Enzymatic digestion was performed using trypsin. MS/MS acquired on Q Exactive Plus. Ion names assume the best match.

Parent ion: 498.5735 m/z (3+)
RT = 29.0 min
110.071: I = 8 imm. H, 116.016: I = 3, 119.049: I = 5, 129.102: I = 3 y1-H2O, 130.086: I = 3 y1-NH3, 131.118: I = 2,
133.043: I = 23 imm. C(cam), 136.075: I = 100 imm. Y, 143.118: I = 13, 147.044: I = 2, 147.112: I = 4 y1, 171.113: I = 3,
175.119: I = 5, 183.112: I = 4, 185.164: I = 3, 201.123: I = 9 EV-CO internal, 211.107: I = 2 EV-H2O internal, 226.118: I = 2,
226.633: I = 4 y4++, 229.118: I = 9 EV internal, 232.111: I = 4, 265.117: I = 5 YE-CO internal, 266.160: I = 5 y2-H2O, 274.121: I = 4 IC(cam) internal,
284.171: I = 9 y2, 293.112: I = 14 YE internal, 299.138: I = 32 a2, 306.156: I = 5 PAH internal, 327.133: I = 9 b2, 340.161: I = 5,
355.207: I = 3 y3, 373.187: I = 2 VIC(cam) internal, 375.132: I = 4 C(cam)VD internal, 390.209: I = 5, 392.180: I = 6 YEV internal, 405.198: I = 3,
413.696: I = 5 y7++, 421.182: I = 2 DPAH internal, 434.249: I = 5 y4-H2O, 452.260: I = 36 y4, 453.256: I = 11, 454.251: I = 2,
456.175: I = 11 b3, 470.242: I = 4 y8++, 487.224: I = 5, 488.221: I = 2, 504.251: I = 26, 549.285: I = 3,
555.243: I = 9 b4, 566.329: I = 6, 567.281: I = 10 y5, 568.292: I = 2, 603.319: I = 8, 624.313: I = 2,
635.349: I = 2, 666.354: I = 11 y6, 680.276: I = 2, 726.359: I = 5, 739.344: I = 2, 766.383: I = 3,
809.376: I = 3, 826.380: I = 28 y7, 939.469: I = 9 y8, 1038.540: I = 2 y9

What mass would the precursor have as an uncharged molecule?
It is 1492.699 Da, since (m/z − 1.00728) × 3 gives that value.

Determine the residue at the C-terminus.
K, that is, lysine.

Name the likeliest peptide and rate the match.
YYEVIC(cam)VDPAHK (99%)

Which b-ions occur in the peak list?
b2, b3 and b4.